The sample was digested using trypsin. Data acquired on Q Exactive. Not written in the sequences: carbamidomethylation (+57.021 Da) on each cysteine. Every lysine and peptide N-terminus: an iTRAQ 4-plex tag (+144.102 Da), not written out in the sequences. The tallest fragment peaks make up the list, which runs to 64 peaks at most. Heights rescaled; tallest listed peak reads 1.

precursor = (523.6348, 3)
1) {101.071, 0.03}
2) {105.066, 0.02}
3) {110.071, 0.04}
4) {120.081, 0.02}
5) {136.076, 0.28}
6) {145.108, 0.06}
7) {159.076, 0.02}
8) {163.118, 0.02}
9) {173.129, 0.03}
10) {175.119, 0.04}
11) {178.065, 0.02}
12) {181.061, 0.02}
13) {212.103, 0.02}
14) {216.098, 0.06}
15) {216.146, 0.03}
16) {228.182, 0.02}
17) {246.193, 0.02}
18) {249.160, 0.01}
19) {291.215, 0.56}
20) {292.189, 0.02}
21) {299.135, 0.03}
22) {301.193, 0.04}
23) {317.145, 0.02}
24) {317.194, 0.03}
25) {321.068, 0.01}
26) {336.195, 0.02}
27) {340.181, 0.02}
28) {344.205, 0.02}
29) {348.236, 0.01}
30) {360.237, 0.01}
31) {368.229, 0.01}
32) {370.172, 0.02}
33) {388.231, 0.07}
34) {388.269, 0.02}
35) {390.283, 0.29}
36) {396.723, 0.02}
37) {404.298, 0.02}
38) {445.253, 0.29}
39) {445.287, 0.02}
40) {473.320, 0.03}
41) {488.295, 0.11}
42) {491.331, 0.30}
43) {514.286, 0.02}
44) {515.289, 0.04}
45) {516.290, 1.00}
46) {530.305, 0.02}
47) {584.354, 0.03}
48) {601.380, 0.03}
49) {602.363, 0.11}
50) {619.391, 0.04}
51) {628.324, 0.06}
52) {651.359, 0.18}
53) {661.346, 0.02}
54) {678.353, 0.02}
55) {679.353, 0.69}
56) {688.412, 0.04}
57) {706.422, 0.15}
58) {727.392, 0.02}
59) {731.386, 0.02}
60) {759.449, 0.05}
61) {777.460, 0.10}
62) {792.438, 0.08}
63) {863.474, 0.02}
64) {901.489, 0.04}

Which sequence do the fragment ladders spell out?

The neutral mass of the precursor (m/z 523.6348, 3+) is 1567.883 Da.

y-ion series, C-terminus onward, starting at 19.018 (water plus a proton):
y1 291.215: +272.197 = K(+144.10)
y2 390.283: +99.068 = V
y3 491.331: +101.048 = T
y4 619.391: +128.060 = Q
y5 706.422: +87.031 = S
y6 777.460: +71.038 = A
From the end of the y ladder to the whole peptide (MH+): 791.43 = a gap of unknown composition

The b ions, taken from the N-terminus, build up from a proton (1.007):
b1 216.146: +215.139 = A with the terminal +144.10
b2 317.194: +101.048 = T
b3 388.231: +71.037 = A
b4 445.253: +57.022 = G
b5 516.290: +71.037 = A
b6 679.353: +163.063 = Y
b7 792.438: +113.085 = L/I
b8 863.474: +71.036 = A

The sequence assigned to this spectrum is ATAGAYIASQTVK, and its computed mass is 1567.881 Da. The masses do not tell L from I, so that choice is not read from the ladders.

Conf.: 0.99
Peak labels:
291.215  y1 +K
390.283  y2 +V
491.331  y3 +T
619.391  y4 +Q
706.422  y5 +S
777.460  y6 +A
216.146  b1 +A
317.194  b2 +T
388.231  b3 +A
445.253  b4 +G
516.290  b5 +A
679.353  b6 +Y
792.438  b7 +I
863.474  b8 +A
473.320  y3-H2O
601.380  y4-H2O
602.363  y4-NH3
301.193  y4-H2O(2+)
688.412  y5-H2O
759.449  y6-H2O
661.346  b6-H2O
360.237  a3
488.295  a5
651.359  a6
159.076  internal-AS
216.098  internal-SQ
299.135  internal-SQT-H2O
317.145  internal-SQT
101.071  imm. Q
136.076  imm. Y
145.108  whole tag